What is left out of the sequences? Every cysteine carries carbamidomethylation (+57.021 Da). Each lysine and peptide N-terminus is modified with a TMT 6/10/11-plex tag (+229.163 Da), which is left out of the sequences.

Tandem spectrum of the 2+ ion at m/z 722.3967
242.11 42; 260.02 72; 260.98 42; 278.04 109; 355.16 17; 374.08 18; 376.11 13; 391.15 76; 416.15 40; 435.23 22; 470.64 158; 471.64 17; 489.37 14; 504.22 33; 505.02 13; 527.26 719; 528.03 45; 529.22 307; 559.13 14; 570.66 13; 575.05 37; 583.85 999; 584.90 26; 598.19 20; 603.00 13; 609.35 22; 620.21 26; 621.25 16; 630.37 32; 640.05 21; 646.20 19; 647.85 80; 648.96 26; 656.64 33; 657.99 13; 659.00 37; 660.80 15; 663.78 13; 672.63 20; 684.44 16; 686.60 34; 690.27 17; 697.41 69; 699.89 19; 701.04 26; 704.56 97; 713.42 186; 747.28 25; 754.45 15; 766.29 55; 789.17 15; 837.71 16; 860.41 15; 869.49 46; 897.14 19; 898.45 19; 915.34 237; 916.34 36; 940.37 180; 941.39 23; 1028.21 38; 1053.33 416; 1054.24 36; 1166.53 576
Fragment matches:
| m/z | ion |
|---|---|
| 278.04 | y(2) +QM |
| 391.15 | y(3) +L |
| 504.22 | y(4) +L |
| 747.28 | y(7) +GDA |
| 915.34 | y(9) +PA |
| 416.15 | b(1) +W |
| 529.22 | b(2) +L |
| 697.41 | b(4) +PA |
| 869.49 | b(6) +GD |
| 940.37 | b(7) +A |
| 1053.33 | b(8) +L |
| 1166.53 | b(9) +L |
| 260.02 | y(2)-H2O |
| 598.19 | a(3) |
| 713.42 | precursor-H2O(2+) |
| 916.34 | y(9) isotope |
| 941.39 | b(7) isotope |
| 1054.24 | b(8) isotope |
Assignment: WLPAGDALLQM
Confidence in the match: high, 99%
Modified residues: only the fixed ones | Mass error: -0.4 ppm | Explained intensity: 45% | Cleavages seen: 7 of 10 | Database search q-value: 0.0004 | Source protein: Elongation factor 2 (Eef2, P58252) | Residues: 343-353 | Taxon: Mus musculus | Measured neutral mass: 1442.779 Da | Termini: one end was not made by the enzyme | Order not shown by the fragments: P3-A4, G5-D6, Q10-M11

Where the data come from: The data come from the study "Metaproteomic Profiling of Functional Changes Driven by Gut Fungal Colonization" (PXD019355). Sample from Mus musculus. The sample: material: jejunal tissue. Proteins were cut into peptides with trypsin. Precursors were fragmented using CID; instrument: Orbitrap Fusion Lumos. Low-resolution MS/MS; allow 0.5 m/z on fragment masses.